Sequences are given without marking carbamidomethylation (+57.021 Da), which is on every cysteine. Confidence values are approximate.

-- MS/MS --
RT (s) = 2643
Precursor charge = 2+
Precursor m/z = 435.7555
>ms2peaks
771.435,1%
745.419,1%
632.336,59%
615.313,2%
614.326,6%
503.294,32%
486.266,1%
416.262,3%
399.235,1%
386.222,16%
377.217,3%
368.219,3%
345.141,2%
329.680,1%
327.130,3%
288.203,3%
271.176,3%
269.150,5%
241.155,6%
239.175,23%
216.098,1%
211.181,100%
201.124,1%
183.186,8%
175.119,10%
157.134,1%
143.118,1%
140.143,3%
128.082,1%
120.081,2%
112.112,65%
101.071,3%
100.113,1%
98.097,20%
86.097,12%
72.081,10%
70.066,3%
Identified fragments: V immonium 72.081, L/I immonium 86.097, a1 98.097, Q immonium 101.071, y1 175.119, a2 211.181, internal-SQ 216.098, b2 239.175, y2-NH3 271.176, y2 288.203, internal-ESQ-H2O 327.130, internal-ESQ 345.141, b3 368.219, y3-NH3 399.235, y3 416.262, y4-NH3 486.266, y4 503.294, y5-H2O 614.326, y5-NH3 615.313, y5 632.336, y6 745.419
Possible peptides:
- (+26)-VLESQLR 75%
Neutral mass: 869.496 Da

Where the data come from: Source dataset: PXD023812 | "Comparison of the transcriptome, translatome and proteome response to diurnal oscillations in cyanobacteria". The specimen is from Synechocystis sp. PCC 6803 substr. GT-I. Conditions of this sample: strain: PCC 6803 substrain GT-I; material: cells; medium: BG-11; setting: turbidostat photobioreactor, artificial day-night light regime, 7% CO2. Proteolysis was carried out with trypsin. MS/MS on Q Exactive HF, fragmentation by HCD.